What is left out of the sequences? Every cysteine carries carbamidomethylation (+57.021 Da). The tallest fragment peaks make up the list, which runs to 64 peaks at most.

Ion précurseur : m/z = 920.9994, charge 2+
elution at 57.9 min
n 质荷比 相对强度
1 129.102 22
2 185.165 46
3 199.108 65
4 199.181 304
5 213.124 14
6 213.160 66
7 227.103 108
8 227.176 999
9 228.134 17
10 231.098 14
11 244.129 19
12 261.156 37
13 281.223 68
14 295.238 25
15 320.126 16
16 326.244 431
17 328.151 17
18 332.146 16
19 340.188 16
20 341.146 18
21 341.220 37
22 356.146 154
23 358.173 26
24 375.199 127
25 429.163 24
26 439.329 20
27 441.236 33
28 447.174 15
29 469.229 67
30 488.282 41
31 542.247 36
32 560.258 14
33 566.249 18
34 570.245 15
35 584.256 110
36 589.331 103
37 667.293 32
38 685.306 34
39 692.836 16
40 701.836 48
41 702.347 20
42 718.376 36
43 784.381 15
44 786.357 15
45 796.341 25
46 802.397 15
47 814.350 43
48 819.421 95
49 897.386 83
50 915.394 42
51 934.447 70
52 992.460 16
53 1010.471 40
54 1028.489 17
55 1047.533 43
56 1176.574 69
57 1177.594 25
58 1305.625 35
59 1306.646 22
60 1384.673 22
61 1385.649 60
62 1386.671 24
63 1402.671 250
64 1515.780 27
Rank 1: LLVLPEELDTETINNK
Estimated confidence: very strong, 99%
Error: +0.7 ppm
Matched intensity: 82%
Bond coverage: 13 of 15
Protein match: Serine beta-lactamase-like protein LACTB, mitochondrial (LACTB, P83111)
Residues: 496-511
Measured neutral mass: 1839.984 Da
Marked peaks:
* 261.156 = y2
* 375.199 = y3
* 488.282 = y4
* 589.331 = y5
* 718.376 = y6
* 819.421 = y7
* 934.447 = y8
* 1047.533 = y9
* 1176.574 = y10
* 1305.625 = y11
* 1402.671 = y12
* 701.836 = y12(2+)
* 227.176 = b2
* 326.244 = b3
* 439.329 = b4
* 129.102 = y1-H2O
* 244.129 = y2-NH3
* 358.173 = y3-NH3
* 802.397 = y7-NH3
* 1384.673 = y12-H2O
* 1385.649 = y12-NH3
* 692.836 = y12-H2O(2+)
* 199.181 = a2
* 185.165 = int(LV-CO)
* 199.108 = int(PE-CO)
* 213.160 = int(LV)
* 227.103 = int(PE)
* 228.134 = int(IN)
* 231.098 = int(TE)
* 332.146 = int(TET)
* 340.188 = int(LPE)
* 356.146 = int(PEE)
* 447.174 = int(DTET)
* 469.229 = int(LPEE)
* 584.256 = int(PEELD)
* 685.306 = int(PEELDT)

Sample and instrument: Organism(s): Homo sapiens. The sample: clinical group: histologically normal; time: adult; material: monocytes; extract: basic reversed-phase peptide fractionation; method: basic reversed-phase fractionation, LTQ Orbitrap Elite; fraction: 27. The experiment used HCD for fragmentation.